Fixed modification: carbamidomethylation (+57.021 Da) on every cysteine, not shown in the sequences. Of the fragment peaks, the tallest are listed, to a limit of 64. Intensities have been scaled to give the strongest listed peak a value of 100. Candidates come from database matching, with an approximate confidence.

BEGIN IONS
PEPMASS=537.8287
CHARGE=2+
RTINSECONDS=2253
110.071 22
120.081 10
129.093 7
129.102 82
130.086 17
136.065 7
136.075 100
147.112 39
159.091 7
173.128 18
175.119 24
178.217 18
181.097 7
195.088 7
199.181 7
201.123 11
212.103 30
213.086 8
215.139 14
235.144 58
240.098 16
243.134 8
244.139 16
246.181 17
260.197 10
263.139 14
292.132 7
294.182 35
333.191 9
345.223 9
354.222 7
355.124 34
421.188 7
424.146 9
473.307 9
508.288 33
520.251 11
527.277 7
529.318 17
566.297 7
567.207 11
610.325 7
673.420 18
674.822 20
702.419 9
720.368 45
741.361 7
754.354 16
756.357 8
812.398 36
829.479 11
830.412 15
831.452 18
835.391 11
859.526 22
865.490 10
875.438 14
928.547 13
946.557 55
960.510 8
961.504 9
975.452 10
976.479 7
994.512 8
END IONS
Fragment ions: 147.112 (y1 +K), 246.181 (y2 +V), 473.307 (y5 +GGI), 673.420 (y7 +SL), 859.526 (y9 +SV), 946.557 (y10 +S), 829.479 (b9), 928.547 (b10 +V), 129.102 (y1-18), 130.086 (y1-17), 529.318 (parent-17^2)
Sequence: KSSVSLGGIVK
Confidence: 99%
PTMs: none
Formula: C47H87N13O15
Monoisotopic mass: 1073.6445 Da
Intensity explained: 26%
Cleavages seen: 6 of 10
Organism: Homo sapiens
Observed mass: 1073.643 Da
Cleavage: one end was not made by the enzyme
Residues whose order the peaks leave open: S3-V4, S5-L6, G7-I9

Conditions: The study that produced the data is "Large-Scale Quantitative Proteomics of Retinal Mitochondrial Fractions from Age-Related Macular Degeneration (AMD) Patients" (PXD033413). organism=Homo sapiens. The sample: material: retinal pigment epithelium, organelle-enriched fraction; clinical group: no AMD (Minnesota Grading System stage 1). Digestion protease: trypsin. These spectra were measured on Orbitrap Fusion Lumos.